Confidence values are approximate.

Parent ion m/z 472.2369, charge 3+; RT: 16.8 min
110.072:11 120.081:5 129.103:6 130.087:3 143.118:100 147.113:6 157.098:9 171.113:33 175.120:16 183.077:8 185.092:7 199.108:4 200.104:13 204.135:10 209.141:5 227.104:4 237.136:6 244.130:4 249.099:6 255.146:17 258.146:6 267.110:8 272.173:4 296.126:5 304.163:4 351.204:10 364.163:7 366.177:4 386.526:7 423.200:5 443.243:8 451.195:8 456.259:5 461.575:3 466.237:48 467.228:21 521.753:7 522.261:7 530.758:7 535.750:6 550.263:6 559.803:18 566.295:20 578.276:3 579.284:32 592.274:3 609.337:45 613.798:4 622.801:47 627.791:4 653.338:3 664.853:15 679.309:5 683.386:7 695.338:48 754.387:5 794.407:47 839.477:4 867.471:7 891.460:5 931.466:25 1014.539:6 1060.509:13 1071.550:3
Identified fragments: {"110.072": "imm H", "143.118": "a2", "157.098": "internal SP-CO", "171.113": "b2", "175.120": "y1", "185.092": "internal SP", "199.108": "internal PE-CO", "209.141": "internal HV-CO", "227.104": "internal PE", "237.136": "internal HV", "249.099": "internal EH-H2O", "258.146": "b3", "267.110": "internal EH", "304.163": "y2", "364.163": "internal PEH", "366.177": "internal EHV", "386.526": "y9³⁺", "451.195": "internal SPEH", "466.237": "y7²⁺", "467.228": "y3", "521.753": "y8-H2O²⁺", "530.758": "y8²⁺", "566.295": "y4", "579.284": "y9²⁺", "592.274": "internal PEHVE", "613.798": "y10-H2O²⁺", "622.801": "y10²⁺", "695.338": "y5", "794.407": "y6", "931.466": "y7", "1060.509": "y8"}
Likeliest peptide: GLSPEHVEVYER
Confidence: 99%
Modifications: none; Chemical formula: C62H95N17O21; Calculated monoisotopic mass: 1413.6888 Da; Precursor error: +0.0 ppm; Share of listed intensity explained: 68%; Bond coverage: 10 of 11; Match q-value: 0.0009; Source protein: Protamine-2 (PRM2, P04554); Species: Homo sapiens; Residues whose order the peaks leave open: G1-L2

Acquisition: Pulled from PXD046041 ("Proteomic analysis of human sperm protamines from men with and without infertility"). The sample material stems from Homo sapiens. Conditions of this sample: material: sperm; extract: acid-extracted protamines, gel bands of protamine 1 and 2. Proteolytic enzyme: trypsin. These spectra were measured on Orbitrap Fusion Lumos.